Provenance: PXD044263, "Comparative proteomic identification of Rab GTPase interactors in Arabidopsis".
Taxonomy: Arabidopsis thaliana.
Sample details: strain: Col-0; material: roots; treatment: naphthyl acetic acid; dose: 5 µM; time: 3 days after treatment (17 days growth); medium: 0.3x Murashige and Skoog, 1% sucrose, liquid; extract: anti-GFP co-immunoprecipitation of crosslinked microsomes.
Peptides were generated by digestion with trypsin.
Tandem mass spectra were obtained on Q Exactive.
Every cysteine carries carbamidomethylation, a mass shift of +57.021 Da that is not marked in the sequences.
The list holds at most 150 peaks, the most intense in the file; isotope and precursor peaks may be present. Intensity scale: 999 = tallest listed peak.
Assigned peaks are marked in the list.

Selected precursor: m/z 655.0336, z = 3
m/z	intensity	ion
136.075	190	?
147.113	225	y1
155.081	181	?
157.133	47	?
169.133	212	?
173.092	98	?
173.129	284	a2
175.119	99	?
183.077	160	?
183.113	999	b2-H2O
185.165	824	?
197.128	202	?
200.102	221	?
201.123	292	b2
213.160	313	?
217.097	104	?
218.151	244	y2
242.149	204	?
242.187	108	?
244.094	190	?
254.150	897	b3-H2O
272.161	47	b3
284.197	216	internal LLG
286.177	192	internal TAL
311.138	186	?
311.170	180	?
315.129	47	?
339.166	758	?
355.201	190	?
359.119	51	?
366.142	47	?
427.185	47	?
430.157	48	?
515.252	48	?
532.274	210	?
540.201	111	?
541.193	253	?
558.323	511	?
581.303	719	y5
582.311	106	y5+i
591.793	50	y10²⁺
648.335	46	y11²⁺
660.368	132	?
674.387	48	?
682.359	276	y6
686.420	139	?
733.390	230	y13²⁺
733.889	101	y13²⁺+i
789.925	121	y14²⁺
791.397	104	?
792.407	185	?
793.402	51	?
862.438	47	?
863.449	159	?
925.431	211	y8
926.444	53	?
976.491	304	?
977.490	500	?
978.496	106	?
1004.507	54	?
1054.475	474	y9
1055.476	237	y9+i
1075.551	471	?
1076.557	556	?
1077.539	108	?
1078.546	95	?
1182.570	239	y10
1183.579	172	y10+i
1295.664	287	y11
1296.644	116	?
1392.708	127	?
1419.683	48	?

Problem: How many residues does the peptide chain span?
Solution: 18 residues.

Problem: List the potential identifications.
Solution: VTALLGILKENETPEHAK, probability 99%

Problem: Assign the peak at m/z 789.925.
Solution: That's y14²⁺ at m/z 789.925, in other words the last 14 residues (LGILKENETPEHAK), charge 2+.

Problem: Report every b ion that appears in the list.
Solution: b2 and b3.

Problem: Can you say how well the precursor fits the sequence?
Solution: The theoretical m/z is 655.0335, which gives an error of +0.2 ppm.